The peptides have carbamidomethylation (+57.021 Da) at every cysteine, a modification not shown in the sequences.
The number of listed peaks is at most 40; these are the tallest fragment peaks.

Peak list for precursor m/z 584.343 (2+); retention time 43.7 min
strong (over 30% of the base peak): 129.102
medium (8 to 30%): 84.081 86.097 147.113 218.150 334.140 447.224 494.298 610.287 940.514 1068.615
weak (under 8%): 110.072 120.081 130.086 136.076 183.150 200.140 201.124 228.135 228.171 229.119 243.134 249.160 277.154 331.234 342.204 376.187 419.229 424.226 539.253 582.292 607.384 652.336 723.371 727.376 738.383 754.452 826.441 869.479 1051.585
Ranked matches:
* VKADFIYLAK - firm, 99%
Elemental formula: C57H90N12O14 | Monoisotopic mass: 1166.6699 Da | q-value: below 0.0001 | Protein: Antigen TyF1 (FUT82_14230, A0A0B7GSH7) | Residues the ladder does not order: none
Assignments:
ion	m/z
y1-H2O	129.102
imm. K-NH3	84.081
y8	940.514
imm. L/I	86.097
y4	494.298
y9	1068.615
y1	147.113
internal ADF	334.140
internal ADFI	447.224
y2	218.150
y7	869.479
imm. Y	136.076
y3	331.234
y6	754.452
y1-NH3	130.086
b7²⁺	419.229
imm. F	120.081
b2	228.171
internal IY	277.154
internal DFI	376.187
y9-NH3	1051.585
y2-H2O	200.140
internal DFIY	539.253
y5	607.384
internal FIY	424.226
y2-NH3	201.124
internal IY-CO	249.160

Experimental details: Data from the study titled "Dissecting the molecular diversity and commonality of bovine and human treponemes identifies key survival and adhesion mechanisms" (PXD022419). The sample: organism: Treponema phagedenis; material: cell pellet. enzyme=trypsin. Mass spectrometer used: Q Exactive.